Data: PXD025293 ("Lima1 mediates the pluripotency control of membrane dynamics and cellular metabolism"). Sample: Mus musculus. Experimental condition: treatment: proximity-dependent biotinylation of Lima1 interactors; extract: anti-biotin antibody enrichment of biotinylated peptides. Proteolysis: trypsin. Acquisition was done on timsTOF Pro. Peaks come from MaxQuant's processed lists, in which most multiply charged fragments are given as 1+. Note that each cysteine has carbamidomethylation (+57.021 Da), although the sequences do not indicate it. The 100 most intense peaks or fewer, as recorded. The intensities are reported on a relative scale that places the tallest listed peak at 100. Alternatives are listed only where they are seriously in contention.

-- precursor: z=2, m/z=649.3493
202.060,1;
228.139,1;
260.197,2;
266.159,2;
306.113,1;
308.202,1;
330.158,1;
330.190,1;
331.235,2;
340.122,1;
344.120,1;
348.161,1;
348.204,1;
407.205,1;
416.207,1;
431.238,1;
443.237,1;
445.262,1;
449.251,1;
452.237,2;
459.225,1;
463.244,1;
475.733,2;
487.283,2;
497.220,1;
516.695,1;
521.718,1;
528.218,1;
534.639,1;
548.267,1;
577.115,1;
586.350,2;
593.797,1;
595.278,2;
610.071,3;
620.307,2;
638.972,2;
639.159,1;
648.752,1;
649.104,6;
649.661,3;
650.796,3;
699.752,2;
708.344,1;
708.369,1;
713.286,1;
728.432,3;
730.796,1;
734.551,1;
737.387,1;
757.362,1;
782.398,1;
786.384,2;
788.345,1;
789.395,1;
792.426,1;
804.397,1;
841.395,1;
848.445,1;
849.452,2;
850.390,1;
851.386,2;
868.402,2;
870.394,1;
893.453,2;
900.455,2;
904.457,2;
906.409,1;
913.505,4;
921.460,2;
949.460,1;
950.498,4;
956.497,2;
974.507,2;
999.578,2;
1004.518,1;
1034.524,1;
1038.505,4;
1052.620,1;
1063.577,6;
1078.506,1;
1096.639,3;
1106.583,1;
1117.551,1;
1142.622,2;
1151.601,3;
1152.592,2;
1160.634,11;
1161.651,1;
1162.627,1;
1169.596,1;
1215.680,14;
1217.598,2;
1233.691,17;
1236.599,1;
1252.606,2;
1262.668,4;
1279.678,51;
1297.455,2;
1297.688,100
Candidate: HPLTGGGM[Oxidation]TVALK
Confidence: 0.99
Molecular formula: C56H96N16O17S
Share of listed intensity explained: 45%
Bonds covered: 9 of 12
Protein match: Squalene monooxygenase (Sqle, P52019)
Location: 412-424
Measured neutral mass: 1296.684 Da
Order not fixed by the main ion series: G6-T9
Fragment annotation: y2 260.197, b3-H2O 330.190, y3 331.235, b3 348.204, b4-H2O 431.238, b4 449.251, y8-CH4SO 728.432, y8 792.426, b9-CH4SO 804.397, y9 849.452, b9-H2O 850.390, b9 868.402, b10-H2O 949.460, y10 950.498, b11-CH4SO 974.507, y11-CH4SO 999.578, b11 1038.505, y11 1063.577, y12-CH4SO 1096.639, y12-H2O 1142.622, b12 1151.601, y12 1160.634, precursor 1297.688